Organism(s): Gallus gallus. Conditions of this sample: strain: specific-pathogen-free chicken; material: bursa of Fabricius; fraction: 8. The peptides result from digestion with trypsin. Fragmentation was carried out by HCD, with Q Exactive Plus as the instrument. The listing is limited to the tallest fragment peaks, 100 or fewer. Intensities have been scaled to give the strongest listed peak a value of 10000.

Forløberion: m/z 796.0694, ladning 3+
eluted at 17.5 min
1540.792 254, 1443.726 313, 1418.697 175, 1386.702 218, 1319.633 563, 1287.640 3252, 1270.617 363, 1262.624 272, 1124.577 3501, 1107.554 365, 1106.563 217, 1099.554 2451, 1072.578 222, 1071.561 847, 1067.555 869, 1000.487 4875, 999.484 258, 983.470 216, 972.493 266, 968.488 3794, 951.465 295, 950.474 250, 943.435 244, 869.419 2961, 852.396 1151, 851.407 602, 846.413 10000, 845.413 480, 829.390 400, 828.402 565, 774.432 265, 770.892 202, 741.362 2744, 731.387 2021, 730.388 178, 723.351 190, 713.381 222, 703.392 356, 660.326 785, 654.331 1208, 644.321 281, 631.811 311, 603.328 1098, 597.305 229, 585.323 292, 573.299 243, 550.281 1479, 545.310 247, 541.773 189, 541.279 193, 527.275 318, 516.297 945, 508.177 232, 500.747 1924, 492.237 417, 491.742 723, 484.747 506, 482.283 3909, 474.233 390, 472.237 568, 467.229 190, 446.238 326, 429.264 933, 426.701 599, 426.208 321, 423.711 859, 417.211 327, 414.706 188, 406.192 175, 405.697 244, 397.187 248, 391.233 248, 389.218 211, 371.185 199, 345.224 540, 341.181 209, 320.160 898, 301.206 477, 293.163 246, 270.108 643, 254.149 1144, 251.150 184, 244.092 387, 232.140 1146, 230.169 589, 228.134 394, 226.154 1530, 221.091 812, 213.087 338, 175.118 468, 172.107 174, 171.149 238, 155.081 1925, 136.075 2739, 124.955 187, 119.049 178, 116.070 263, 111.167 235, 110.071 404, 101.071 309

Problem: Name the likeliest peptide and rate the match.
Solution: (tmt)-AQSSQDPGVYGVVQSGDHIGR
Match probability: 99%
Next best: nothing close

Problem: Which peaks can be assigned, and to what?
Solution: 101.071: Q immonium, 110.071: H immonium, 136.075: Y immonium, 155.081: int. PG, 175.118: y1, 213.087: int. DP, 221.091: int. YG, 228.134: int. VQ, 230.169: intact tag, 232.140: y2, 244.092: int. QD, 251.150: int. HI, 254.149: int. PGV, 270.108: int. DPG, 301.206: b1, 320.160: int. GVY, 345.224: y3, 371.185: y7++, 417.211: int. PGVY, 426.208: y8-H2O++, 426.701: y8-NH3++, 429.264: b2, 474.233: int. PGVYG, 482.283: y4, 484.747: y9++, 516.297: b3, 573.299: int. PGVYGV, 585.323: b4-H2O, 597.305: y5, 603.328: b4, 644.321: y12++, 654.331: y6, 703.392: a5, 713.381: b5-H2O, 723.351: y7-H2O, 731.387: b5, 741.362: y7, 770.892: y15++, 828.402: y16++, 829.390: b6-NH3, 846.413: b6, 851.407: y8-H2O, 852.396: y8-NH3, 869.419: y8, 950.474: y9-H2O, 951.465: y9-NH3, 968.488: y9, 972.493: a8, 1000.487: b8, 1067.555: y10, 1071.561: a9, 1099.554: b9, 1107.554: y11-NH3, 1124.577: y11, 1262.624: b10, 1270.617: y12-NH3, 1287.640: y12, 1319.633: b11, 1386.702: y13, 1418.697: b12, 1443.726: y14, 1540.792: y15

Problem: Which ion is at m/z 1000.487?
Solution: m/z: 1000.487 | Ion: b8 | Description: the first 8 residues (AQSSQDPG), charge 1+

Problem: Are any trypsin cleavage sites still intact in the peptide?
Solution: The peptide contains none.

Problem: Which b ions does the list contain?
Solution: b1, b2, b3, b4, b5, b6, b8, b9, b10, b11 and b12.

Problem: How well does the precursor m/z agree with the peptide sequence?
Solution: The error is -0.5 ppm, given a calculated m/z of 796.0698.